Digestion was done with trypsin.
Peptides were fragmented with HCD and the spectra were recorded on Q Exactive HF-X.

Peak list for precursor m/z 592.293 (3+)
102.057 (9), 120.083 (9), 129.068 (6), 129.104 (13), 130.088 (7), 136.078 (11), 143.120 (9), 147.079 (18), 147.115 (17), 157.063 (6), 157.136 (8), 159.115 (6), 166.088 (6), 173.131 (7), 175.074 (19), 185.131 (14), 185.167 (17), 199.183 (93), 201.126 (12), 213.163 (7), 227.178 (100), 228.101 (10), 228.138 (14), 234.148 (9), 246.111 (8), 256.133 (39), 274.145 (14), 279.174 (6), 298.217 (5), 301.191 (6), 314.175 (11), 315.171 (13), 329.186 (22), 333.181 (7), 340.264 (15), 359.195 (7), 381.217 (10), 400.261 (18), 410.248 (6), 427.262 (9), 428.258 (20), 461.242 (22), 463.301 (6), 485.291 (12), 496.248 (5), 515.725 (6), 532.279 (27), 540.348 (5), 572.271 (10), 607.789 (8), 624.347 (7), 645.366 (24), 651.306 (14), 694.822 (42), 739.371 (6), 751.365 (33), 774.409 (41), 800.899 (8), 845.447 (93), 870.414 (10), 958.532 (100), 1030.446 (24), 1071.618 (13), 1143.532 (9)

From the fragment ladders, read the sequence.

The precursor is at m/z 592.293, its charge is 3+, and its neutral mass is 1773.857 Da.

The y ladder begins at 19.018 (water plus a proton) and is read from the C-terminus:
y1 147.115: +128.097 = K
y2 234.148: +87.033 = S
y3 381.217: +147.069 = F
y4 496.248: +115.031 = D
y5 624.347: +128.099 = K
y6 739.371: +115.024 = D
y7 870.414: +131.043 = M
y8 1030.446: +160.032 = C(+57.02)
y9 1143.532: +113.086 = L/I
The last y ion falls 631.33 short of MH+, which corresponds to a gap, left open

b ions, from the N-terminus, starting at a proton (1.007):
b2 175.074: +174.067 = perhaps S + S
b3 274.145: +99.071 = V

The complement of y 1143.532 lies 358.19 from b 274.145: a gap, left open

That gives (174.067 Da)V(358.19 Da)LC(cam)MDKDFSK; these steps do not settle the rest. Each L may be isoleucine.

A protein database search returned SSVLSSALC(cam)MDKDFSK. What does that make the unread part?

174.067: SS, 174.064 by calculation
358.19: LSSA, 358.185 by calculation
The peptide's calculated mass is 1773.828 Da.

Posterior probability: 0.99
Fragment assignments:
ion	m/z
imm. F	120.083
y1-H2O	129.104
y1-NH3	130.088
a2	147.079
y1	147.115
b2-H2O	157.063
b2	175.074
internal SSA-H2O	228.101
y2	234.148
internal SSA	246.111
b3-H2O	256.133
b3	274.145
internal LSSA	359.195
y3	381.217
y4	496.248
y8^2	515.725
y9^2	572.271
y10^2	607.789
y5	624.347
y11^2	651.306
y12^2	694.822
y6	739.371
y13^2	751.365
y14^2	800.899
y7	870.414
y8	1030.446
y9	1143.532